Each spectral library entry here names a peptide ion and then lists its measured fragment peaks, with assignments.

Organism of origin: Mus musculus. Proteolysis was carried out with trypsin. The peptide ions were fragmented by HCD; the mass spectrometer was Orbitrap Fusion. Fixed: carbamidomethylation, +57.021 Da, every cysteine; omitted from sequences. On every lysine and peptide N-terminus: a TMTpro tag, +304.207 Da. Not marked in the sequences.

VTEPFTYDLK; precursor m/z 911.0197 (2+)
101.071 6
110.072 11
136.076 8 imm. Y
143.118 19
171.113 11
173.499 79
181.098 9
183.113 9
199.108 6
201.124 13
211.108 20
229.119 10
230.171 12
233.181 9
240.134 6
268.130 11
269.125 9
270.110 7
286.140 24
287.136 11
294.181 11
299.173 5
305.216 17 intact tag
312.193 17
353.219 35
371.230 16
376.291 16 a(1)
381.215 10
388.291 8
397.283 6
404.284 29 b(1)
425.278 13
451.322 77 y(1)
476.896 6
476.951 7
476.993 7
505.332 9 b(2)
524.346 8
564.407 15 y(2)
566.295 6
606.380 8 a(3)
613.380 6
614.386 100
634.377 22 b(3)
667.345 10
713.455 57
826.538 56
842.497 10 y(4)
878.497 6 b(5)
879.486 7
939.623 16
979.538 6 b(6)
1040.673 7
1137.723 92
1187.668 14 y(7)
1188.666 21 y(7) 13C
1258.645 12
1295.792 14
1659.901 10
1660.905 16
1662.881 6
1664.893 6
1665.911 7
1747.139 5
Reliability: very high

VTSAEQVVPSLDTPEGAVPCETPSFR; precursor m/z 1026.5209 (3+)
102.055 8 imm. E
149.504 8
149.511 9
149.525 13
149.532 8
149.538 10
149.545 23
149.553 26
149.560 69
149.568 70
149.575 30
149.583 27
149.590 16
149.597 11
149.603 13
149.611 8
149.625 10
173.497 27
175.119 9 y(1)
185.092 9
186.458 8
201.088 8
227.102 9
227.350 8
228.217 9
235.119 15
251.101 8
253.130 23
285.121 14
303.131 20
315.502 8
323.200 9
355.163 15 int(PEGA)
355.438 8
383.748 8
396.728 14
404.284 10 b(1)
413.204 23 int(PSLD)
416.216 10
451.320 12
454.808 8
504.917 8
505.337 11 b(2)
506.272 17 y(4)
510.287 10
592.365 12 b(3)
597.279 9
606.634 8
607.319 10 y(5)
663.404 30 b(4)
775.254 10
775.504 9
792.445 31 b(5)
920.504 74 b(6)
993.448 100 y(8)
1019.573 59 b(7)
1092.523 17 y(9)
1118.641 51 b(8)
1211.287 10
1211.659 15
1220.578 14 y(11)
1373.887 12
1446.671 30 y(13)
1582.712 15
Reliability: very high

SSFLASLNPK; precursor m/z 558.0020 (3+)
101.071 3
102.055 4
120.081 16 imm. F
136.076 28
156.077 5
173.128 9 int(SL-CO)
173.498 29
173.507 5
183.112 3 int(SL-H2O)
198.087 3
201.123 5 int(SL)
226.155 3
228.134 4 int(LN)
230.170 8
233.165 5
233.180 3
254.150 5
274.691 35 y(2)²⁺
279.683 5
293.680 3
305.215 10 intact tag
314.685 17
323.226 5
337.233 3
370.220 9
376.252 8
388.289 8
392.247 6 b(1)
404.284 3
451.321 76 y(1)
461.271 3 b(2)-H2O
479.280 14 b(2)
489.337 13
548.375 100 y(2)
564.406 13
576.370 10
598.352 7 a(3)
598.392 8
602.421 14
608.339 5 b(3)-H2O
626.349 70 b(3)
632.396 15
648.411 3
662.418 8 y(3)
673.385 6
673.457 6
696.389 4
711.440 8 a(4)
721.422 8 b(4)-H2O
727.469 5
730.481 6
739.433 57 b(4)
745.475 3
760.454 3
799.502 5
810.471 19 b(5)
817.516 4
852.518 6
873.538 4
879.493 31 b(6)-H2O
897.504 14 b(6)
946.555 8
1006.595 5
1007.594 5
Reliability: very high

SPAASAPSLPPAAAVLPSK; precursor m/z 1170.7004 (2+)
120.081 8
123.466 4
142.813 4
173.496 53
173.505 13
186.166 6
190.122 6
230.171 9
280.251 6
311.173 9 int(PAAA)
337.188 14 int(PPAA)
363.483 7
364.254 9 a(1)
388.291 8
392.249 42 b(1)
408.224 17 int(PPAAA)
417.102 7
451.323 18 y(1)
477.322 10
479.300 8
489.298 6 b(2)
507.294 16 int(PPAAAV)
534.803 7
548.375 55
560.337 19 b(3)
592.386 10
603.379 8 a(4)
620.379 22
627.891 14 y(10)²⁺
631.376 16 b(4)
634.402 11
635.407 100 y(3)
718.407 31 b(5)
748.492 40 y(4)
761.451 12 a(6)
763.461 9
764.477 8
771.433 12 b(6)-H2O
789.447 58 b(6)
847.560 14 y(5)
918.599 11 y(6)
941.960 7
955.516 8 b(8)-H2O
973.529 20 b(8)
989.630 7 y(7)
1058.622 14 a(9)
1068.599 24 b(9)-H2O
1086.612 48 b(9)
1194.161 7
1254.778 56 y(10)
1528.459 7
1551.937 8 y(13)
1725.750 9
Reliability: high

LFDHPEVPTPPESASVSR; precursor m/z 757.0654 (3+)
110.071 22 imm. H
157.097 13
171.113 4 int(PT-CO)
173.496 34
173.505 13
175.119 5 y(1)
181.097 4 int(PT-H2O)
199.108 18 int(PT)
211.144 5
215.103 5
227.103 38 int(PE)
256.167 7
262.151 7 y(2)
298.176 4 int(VPT)
326.172 13 int(PEV)
395.235 13
409.231 35 b(4)²⁺
416.712 6 y(8)²⁺
418.300 9 b(1)
457.758 7 b(5)²⁺
465.239 47 y(9)²⁺
476.566 4
476.608 4
508.282 29
513.277 5 b(6)-H2O²⁺
521.778 4
522.280 63 b(6)²⁺
557.816 16
565.370 5 b(2)
571.814 18 b(7)²⁺
606.323 13 y(6)
661.858 4 b(9)-H2O²⁺
679.391 4
680.396 67 b(3)
682.388 4
699.417 58
735.367 6 y(7)
789.460 17 a(4)
812.501 24
817.455 38 b(4)
832.418 19 y(8)
869.439 4
894.870 3
912.444 7 y(9)-NH3
927.527 26
929.471 48 y(9)
1030.519 6 y(10)
1043.549 5 b(6)
1056.572 9
1083.550 8
1109.566 10 y(11)-H2O
1110.554 7 y(11)-NH3
1114.623 5
1127.571 100 y(11)
1143.604 21
1188.635 4
1226.640 11 y(12)
1258.629 23
1352.797 5
1354.803 4
1356.672 4
1452.738 8 y(14)
1681.474 4
1849.169 4
Reliability: very high

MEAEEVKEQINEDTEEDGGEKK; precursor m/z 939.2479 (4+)
136.076 20
173.500 100
230.170 28
232.177 8
233.181 15
305.215 13 intact tag
360.200 8
388.289 7
436.257 11 b(1)
451.321 32 y(1)
476.686 8
476.728 10
476.765 9
509.307 7
535.345 7 y(4)²⁺
548.374 19
563.859 40 y(5)²⁺
565.297 7 b(2)
609.877 6
677.337 25
681.354 12
695.810 6
713.400 11 b(7)²⁺
738.375 9
765.375 7 b(4)
800.941 15 y(9)²⁺
821.394 9
822.385 8
841.955 16 b(9)²⁺
842.450 20 b(9)²⁺ 13C
850.462 8
858.943 9
864.391 7
878.413 16
894.422 14 b(5)
898.489 12 b(10)²⁺
901.441 13
907.502 8
930.509 8
935.240 38
956.018 8
971.588 7
979.991 8 y(12)²⁺
993.493 8 b(6)
1021.772 7
1026.481 9
1064.224 7
1073.483 9
1074.492 19
1078.051 15
1175.261 8
1192.272 7
1198.138 11
1198.281 23
1314.628 8 b(17)²⁺
1315.130 18 b(17)²⁺ 13C
1407.620 11
1708.352 9
1709.332 7
1712.860 8
1716.854 10
1720.349 7
1722.859 16
1851.049 6
Reliability: very high